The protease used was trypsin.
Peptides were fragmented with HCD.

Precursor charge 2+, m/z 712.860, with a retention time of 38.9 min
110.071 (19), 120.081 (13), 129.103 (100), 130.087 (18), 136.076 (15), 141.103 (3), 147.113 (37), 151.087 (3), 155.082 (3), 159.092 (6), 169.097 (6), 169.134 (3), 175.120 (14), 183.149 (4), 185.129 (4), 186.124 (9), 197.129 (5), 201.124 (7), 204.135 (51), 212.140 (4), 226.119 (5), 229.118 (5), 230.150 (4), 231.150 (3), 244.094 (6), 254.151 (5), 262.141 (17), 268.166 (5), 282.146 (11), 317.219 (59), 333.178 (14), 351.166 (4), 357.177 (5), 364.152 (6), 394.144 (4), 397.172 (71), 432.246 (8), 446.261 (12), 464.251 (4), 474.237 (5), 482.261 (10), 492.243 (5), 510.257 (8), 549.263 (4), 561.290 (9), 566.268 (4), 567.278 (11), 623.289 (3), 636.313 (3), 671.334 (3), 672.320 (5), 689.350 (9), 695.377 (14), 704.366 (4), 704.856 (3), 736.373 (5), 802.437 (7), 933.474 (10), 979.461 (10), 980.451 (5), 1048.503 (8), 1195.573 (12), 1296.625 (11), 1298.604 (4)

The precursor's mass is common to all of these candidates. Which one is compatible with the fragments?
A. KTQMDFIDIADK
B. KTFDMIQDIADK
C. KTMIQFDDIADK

KTFDMIQDIADK, listed as B.

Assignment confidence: 0.99
Annotated peaks:
immonium F	120.08
y1-H2O+	129.10
y1-NH3+	130.09
y1+	147.11
b2-H2O+	212.14
b2+	230.15
y2+	262.14
y3+	333.18
int IQD	357.18
int TFD	364.15
int FDM	394.14
y4+	446.26
a4+	464.25
b4-H2O+	474.24
b4+	492.24
y5+	561.29
b5+	623.29
y6-H2O+	671.33
y6-NH3+	672.32
y6+	689.35
b6+	736.37
y7+	802.44
y8+	933.47
b8+	979.46
y9+	1048.50
y10+	1195.57
y11+	1296.63